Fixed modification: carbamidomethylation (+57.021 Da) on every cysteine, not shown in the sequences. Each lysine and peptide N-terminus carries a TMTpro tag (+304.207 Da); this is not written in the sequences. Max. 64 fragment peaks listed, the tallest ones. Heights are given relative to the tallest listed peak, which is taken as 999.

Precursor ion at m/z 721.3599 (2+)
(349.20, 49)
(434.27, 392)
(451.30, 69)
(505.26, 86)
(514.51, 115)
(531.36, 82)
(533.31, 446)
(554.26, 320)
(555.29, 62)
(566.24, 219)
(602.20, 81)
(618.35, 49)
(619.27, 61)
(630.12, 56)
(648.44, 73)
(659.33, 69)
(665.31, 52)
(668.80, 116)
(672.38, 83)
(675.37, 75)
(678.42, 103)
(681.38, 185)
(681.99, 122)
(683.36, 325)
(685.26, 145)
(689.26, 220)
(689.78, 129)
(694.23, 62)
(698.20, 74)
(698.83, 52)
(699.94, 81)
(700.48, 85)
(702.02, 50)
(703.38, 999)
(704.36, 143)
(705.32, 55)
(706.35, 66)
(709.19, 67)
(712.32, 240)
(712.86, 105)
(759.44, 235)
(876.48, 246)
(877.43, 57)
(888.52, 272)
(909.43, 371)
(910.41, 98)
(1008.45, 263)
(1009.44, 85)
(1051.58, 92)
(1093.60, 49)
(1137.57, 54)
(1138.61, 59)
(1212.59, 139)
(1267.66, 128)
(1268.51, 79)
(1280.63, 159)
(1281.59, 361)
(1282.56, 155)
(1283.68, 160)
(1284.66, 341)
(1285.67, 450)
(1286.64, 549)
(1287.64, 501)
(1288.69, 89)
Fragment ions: 554.26 [y4] | 683.36 [y5] | 909.43 [y7] | 1008.45 [y8] | 434.27 [b1] | 533.31 [b2] | 759.44 [b4] | 888.52 [b5] | 1051.58 [b6] | 1138.61 [b7] | 1267.66 [b8] | 665.31 [y5-H2O] | 712.32 [parent-H2O++] | 555.29 [y4 isotope] | 910.41 [y7 isotope] | 1009.44 [y8 isotope] | 1268.51 [b8 isotope]
Possible sequences:
* EVPEEYSER (confidence 99%)
Mods: only the fixed ones; Chemical formula: C56[13C]7H97N13[15N]2O23; Theoretical neutral mass: 1440.7057 Da; Share of listed intensity explained: 32%; Bonds covered: 7 of 8; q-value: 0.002; From protein: G protein-coupled receptor kinase 6 (GRK6, P43250); Precursor neutral mass: 1440.705 Da; Order taken from the database: P3-E4

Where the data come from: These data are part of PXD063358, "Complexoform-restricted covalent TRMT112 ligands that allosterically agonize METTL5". This sample is of Homo sapiens origin. Sample details: strain: Ramos; material: cells; extract: streptavidin enrichment of probe-labelled proteins (protein-directed ABPP); method: TMT multiplex, MS3, Orbitrap; multiplexed conditions: DMSO or competitors FWG-1A, FWG-1B, FWG-2A, FWG-2B (50 µM, 3 h) followed by alkyne probes FWG-3A, FWG-3B, FWG-4A, FWG-4B (10 µM, 1 h); fraction: 02. The protein sample was treated with trypsin for digestion. MS/MS fragmentation: CID. Fragment tolerance: 0.5 m/z.